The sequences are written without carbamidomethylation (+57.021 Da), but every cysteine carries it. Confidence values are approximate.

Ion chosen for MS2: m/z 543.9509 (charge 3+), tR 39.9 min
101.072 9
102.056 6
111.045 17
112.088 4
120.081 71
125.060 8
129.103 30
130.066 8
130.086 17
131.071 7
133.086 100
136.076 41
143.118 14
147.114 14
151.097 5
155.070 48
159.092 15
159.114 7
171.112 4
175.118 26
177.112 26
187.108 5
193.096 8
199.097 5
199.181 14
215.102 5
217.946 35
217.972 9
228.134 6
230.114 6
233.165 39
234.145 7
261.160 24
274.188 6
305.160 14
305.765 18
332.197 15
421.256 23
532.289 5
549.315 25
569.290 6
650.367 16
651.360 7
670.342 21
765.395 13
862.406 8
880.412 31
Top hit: FIAVGYVDDTQFVR
P(correct): 90%
Competing matches: n/a
Mods: none; Calculated monoisotopic mass: 1628.8199 Da; Intensity explained: 48%; Bond coverage: 10 of 13; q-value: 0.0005; Organism: Homo sapiens; Measured neutral mass: 1628.831 Da; Residues whose order the peaks leave open: F1-I2, V4-Y6
Interpreted peaks: 101.072 (imm(Q)) | 112.088 (imm(R-NH3)) | 120.081 (imm(F)) | 136.076 (imm(Y)) | 143.118 (int AV-CO) | 171.112 (int AV) | 175.118 (y1) | 187.108 (int VD-CO) | 215.102 (int VD) | 228.134 (int AVG) | 230.114 (int TQ) | 233.165 (a2) | 261.160 (b2) | 274.188 (y2) | 332.197 (b3) | 421.256 (y3) | 532.289 (y4-NH3) | 549.315 (y4) | 650.367 (y5) | 651.360 (b6) | 765.395 (y6) | 862.406 (y7-H2O) | 880.412 (y7)

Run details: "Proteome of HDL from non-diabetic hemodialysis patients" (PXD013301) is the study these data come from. The specimen is from Homo sapiens. Protease used: trypsin. Note that the instrument was Q Exactive.